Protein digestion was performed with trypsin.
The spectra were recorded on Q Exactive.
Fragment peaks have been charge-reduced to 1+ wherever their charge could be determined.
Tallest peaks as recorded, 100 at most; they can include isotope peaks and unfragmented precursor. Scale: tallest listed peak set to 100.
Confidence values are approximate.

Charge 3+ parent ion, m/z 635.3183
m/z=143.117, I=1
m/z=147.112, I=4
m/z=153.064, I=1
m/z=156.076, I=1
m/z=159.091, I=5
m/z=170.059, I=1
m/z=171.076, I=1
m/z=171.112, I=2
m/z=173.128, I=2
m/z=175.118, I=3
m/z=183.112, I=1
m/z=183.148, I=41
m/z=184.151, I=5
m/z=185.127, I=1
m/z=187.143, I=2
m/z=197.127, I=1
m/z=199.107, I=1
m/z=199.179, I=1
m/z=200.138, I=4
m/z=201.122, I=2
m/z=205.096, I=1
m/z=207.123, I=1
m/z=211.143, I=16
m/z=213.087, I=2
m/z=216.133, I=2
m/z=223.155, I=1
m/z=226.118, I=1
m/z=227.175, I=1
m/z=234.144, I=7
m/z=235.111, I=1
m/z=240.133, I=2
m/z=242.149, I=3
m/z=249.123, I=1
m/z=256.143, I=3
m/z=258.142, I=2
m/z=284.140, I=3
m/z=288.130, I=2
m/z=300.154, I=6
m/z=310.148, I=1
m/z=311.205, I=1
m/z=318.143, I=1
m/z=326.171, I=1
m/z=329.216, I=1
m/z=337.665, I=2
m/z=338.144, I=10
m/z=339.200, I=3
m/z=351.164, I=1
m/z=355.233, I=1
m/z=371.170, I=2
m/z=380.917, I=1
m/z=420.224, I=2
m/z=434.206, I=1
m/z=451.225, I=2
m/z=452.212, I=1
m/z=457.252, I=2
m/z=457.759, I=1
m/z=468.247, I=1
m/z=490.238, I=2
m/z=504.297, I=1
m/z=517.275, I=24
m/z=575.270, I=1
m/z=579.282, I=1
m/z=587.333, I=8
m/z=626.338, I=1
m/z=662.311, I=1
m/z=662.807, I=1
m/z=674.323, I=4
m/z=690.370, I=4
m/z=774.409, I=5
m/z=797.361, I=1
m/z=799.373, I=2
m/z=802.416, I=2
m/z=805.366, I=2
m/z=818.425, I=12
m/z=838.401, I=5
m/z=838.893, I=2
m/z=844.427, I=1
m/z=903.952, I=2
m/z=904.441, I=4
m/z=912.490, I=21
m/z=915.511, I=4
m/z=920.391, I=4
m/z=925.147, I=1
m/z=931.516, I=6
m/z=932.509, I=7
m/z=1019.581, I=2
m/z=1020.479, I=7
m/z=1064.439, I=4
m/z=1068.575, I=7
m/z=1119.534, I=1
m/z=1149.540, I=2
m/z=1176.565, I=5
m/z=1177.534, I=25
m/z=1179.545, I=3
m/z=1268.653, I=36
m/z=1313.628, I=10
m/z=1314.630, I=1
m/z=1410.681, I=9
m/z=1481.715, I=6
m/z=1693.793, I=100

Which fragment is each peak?
147.112 (y(1) +K), 234.144 (y(2) +S), 420.224 (y(3) +W), 517.275 (y(4) +P), 774.409 (y(7) +SGL), 1020.479 (y(9) +MD), 1119.534 (y(10) +V), 1176.565 (y(11) +G), 1313.628 (y(12) +H), 1410.681 (y(13) +P), 1481.715 (y(14) +A), 1693.793 (y(16) +PD), 903.952 (y(17)^2 +L), 211.143 (b(2) +PL), 216.133 (y(2)-H2O), 838.401 (y(16)-H2O^2), 183.148 (a(2)), 143.117 (internal GL-CO), 171.112 (internal GL), 213.087 (internal PD), 240.133 (internal SGL-H2O), 256.143 (internal PW-CO), 258.142 (internal SGL), 284.140 (internal PW), 326.171 (internal LPD), 371.170 (internal PWS), 159.091 (immonium W), 184.151 (a(2) isotope), 1314.630 (y(12) isotope)

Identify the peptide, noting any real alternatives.
PLPDAPHGVMDSGLPWSK [99%]

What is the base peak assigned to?
m/z 1693.793, ion y(16), the last 16 residues (PDAPHGVMDSGLPWSK), charge 1+.

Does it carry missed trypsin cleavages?
Missed sites: 0.

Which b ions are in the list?
b2.

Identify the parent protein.
SH3 and PX domain-containing protein 2B (SH3PXD2B, A1X283), residues 469 to 486.